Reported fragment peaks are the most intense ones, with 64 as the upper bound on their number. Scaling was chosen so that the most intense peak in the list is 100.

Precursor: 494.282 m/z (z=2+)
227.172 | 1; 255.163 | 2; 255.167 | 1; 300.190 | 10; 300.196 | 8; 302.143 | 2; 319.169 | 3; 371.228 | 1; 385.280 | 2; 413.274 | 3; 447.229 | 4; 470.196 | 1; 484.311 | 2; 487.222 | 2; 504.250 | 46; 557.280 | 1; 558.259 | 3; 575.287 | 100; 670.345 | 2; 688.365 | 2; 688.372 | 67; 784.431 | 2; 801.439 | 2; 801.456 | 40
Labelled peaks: 319.17 (y3 +SGR) | 447.23 (y4 +Q) | 504.25 (y5 +G) | 575.29 (y6 +A) | 688.37 (y7 +L) | 801.46 (y8 +L) | 300.19 (b3 +SVL) | 413.27 (b4 +L) | 484.31 (b5 +A) | 302.14 (y3-NH3) | 487.22 (y5-NH3) | 557.28 (y6-H2O) | 558.26 (y6-NH3) | 784.43 (y8-NH3) | 385.28 (a4) | 227.17 (int(LL))
Interpretation: SVLLAGQSGR
Match probability: 99%
Modified residues: none | Chemical formula: C41H74N14O14 | Intensity explained: 94% | Bond coverage: 6 of 9 | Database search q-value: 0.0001 | From protein: TonB-dependent outer membrane channel HutA (hutA, A0A0H3CA06) | Location: 206-215 | Protein's organism: Caulobacter vibrioides | Residues the ladder does not order: S1-V2, S8-R10

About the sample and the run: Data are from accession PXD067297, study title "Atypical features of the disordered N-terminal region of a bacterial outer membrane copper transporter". The origin of the sample is Caulobacter vibrioides NA1000. enzyme=trypsin. Mass spectrometer used: timsTOF Pro.